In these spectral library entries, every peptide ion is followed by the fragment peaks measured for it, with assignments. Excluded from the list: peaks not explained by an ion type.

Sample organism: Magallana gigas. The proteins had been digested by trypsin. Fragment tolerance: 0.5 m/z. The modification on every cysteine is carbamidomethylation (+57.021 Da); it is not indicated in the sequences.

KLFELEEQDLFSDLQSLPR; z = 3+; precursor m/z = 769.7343
```text
272.26 <21> = y2+
385.42 <11> = y3+
472.43 <16> = y4+
532.07 <10> = y9++
600.55 <21> = y5+
623.66 <12> = b10++
696.91 <13> = b11++
740.60 <10> = b12++
760.61 <17> = b6+
798.24 <17> = b13++
828.55 <12> = y7+
854.40 <19> = b14++
915.60 <17> = y8+
918.72 <25> = b15++
962.31 <41> = b16++
1009.77 <26> = b17-H2O++
1018.77 <100> = b17++
```
Estimated probability: 0.99